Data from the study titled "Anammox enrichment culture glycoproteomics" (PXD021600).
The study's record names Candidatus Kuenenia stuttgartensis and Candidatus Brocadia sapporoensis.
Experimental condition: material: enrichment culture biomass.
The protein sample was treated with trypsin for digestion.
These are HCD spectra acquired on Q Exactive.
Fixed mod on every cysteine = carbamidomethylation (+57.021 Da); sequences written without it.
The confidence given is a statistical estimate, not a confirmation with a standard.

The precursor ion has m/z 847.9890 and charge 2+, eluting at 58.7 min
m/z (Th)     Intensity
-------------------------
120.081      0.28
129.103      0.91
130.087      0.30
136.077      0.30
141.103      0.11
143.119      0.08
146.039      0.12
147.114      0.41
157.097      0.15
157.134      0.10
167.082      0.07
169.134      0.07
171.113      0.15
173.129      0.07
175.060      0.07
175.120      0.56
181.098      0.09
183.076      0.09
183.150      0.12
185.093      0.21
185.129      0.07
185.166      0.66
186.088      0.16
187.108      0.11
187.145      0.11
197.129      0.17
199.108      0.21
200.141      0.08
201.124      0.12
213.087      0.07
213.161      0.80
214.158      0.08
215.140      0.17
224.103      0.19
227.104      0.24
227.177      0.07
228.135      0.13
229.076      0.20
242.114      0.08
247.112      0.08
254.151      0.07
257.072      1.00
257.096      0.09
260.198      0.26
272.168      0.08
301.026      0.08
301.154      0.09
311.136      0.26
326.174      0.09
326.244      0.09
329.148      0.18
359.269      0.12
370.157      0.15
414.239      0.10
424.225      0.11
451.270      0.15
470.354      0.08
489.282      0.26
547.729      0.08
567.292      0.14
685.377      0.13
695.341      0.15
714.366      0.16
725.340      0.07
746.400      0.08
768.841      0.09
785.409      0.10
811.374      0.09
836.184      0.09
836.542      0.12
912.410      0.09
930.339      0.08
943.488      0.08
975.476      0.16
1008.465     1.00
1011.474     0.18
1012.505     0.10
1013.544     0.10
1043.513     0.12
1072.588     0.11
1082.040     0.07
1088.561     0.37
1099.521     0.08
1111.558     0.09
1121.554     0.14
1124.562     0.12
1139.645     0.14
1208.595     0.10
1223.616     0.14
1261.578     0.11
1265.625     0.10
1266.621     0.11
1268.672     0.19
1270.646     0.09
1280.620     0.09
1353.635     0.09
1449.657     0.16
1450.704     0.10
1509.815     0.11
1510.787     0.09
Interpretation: IVITETSDHQVIVLK
Posterior probability: 0.99
Mods: none | Theoretical neutral mass: 1693.9614 Da | Precursor error: +1.2 ppm | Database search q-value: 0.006 | Measured neutral mass: 1693.963 Da
Fragment ions:
- 129.103: y1-H2O
- 130.087: y1-NH3
- 147.114: y1
- 185.166: a2
- 213.161: b2
- 260.198: y2
- 326.244: b3
- 359.269: y3
- 685.377: y12(2+)
- 836.542: y7
- 1124.562: b10
- 1139.645: y10
- 1223.616: b11
- 1268.672: y11